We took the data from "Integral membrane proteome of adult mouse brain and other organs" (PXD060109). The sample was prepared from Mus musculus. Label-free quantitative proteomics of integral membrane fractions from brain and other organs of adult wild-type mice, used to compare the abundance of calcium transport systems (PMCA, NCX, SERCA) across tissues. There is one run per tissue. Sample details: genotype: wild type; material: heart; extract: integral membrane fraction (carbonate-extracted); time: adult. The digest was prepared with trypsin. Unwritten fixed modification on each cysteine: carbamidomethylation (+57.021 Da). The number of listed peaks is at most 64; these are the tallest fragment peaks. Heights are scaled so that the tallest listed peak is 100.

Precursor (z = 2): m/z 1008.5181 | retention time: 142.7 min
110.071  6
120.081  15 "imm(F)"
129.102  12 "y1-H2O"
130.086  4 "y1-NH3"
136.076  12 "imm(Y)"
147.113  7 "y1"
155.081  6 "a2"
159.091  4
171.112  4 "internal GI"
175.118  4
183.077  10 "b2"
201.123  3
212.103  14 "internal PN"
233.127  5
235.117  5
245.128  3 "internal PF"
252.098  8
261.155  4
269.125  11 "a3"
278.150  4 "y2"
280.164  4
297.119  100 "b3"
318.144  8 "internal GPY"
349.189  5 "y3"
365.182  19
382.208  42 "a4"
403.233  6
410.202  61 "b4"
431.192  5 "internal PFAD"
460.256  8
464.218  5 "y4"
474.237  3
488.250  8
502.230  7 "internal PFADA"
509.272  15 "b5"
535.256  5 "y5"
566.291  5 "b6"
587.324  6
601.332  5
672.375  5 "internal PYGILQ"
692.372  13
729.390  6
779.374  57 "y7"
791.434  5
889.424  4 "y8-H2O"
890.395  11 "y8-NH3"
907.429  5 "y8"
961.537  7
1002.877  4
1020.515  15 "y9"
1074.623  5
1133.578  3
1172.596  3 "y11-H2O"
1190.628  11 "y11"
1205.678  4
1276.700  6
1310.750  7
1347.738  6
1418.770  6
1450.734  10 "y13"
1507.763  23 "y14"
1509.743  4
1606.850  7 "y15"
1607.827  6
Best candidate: (fo)-GPNIVGPYGILQPFADAMK
Match confidence: 90%
Monoisotopic mass: 2015.0186 Da
Precursor mass error: +1.5 ppm
Matched intensity: 74%
Bond coverage: 14 of 18
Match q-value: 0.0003